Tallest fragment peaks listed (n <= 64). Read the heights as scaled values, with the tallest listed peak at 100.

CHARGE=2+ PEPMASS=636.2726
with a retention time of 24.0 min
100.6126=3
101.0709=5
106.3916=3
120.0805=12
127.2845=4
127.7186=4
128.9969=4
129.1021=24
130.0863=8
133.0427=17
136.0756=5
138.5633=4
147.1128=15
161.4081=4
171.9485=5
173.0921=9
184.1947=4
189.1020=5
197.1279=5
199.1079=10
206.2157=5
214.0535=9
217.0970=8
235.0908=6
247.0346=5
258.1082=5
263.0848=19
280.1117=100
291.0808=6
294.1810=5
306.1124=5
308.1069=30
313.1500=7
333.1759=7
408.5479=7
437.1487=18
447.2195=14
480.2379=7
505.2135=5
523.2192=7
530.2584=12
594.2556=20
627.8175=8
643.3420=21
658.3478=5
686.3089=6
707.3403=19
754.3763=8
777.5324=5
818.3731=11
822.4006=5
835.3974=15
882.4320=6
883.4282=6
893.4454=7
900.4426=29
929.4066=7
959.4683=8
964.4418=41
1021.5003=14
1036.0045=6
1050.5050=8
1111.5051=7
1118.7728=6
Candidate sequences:
1) C(cam)FEQIM(ox)NGEK: very strong, 99%
PTMs: carbamidomethylation on C1 and oxidation on M6
Molecular formula: C52H82N14O19S2
Calculated monoisotopic mass: 1270.5322 Da
Error: -1.2 ppm
Intensity explained: 61%
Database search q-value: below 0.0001
Protein match: Biosynthetic peptidoglycan transglycosylase (mtgA, A0AAD1BK88)
Protein's organism: Prevotella intermedia
Observed mass: 1270.531 Da
Order not shown by the fragments: G8-E9
Peaks accounted for:
mz,ion
101.07,imm(Q)
120.08,imm(F)
129.10,y1-H2O
130.09,y1-NH3
133.04,a1
147.11,y1
258.11,EQ internal
280.11,a2
308.11,b2
333.18,y3
437.15,b3
447.22,y4
530.26,y5-CH4SO
594.26,y5
643.34,y6-CH4SO
707.34,y6
818.37,y7-NH3
835.40,y7
900.44,y8-CH4SO
964.44,y8
1111.51,y9

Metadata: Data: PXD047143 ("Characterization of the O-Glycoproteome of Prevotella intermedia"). Origin (species): Prevotella intermedia ATCC 25611 = DSM 20706. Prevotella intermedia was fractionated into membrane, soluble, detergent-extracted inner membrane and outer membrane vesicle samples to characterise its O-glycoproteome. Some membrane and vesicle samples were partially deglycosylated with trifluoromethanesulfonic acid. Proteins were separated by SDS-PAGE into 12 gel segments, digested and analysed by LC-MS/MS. The sample: strain: ATCC 25611. Enzyme: trypsin. Analysis was carried out on Orbitrap Fusion Lumos.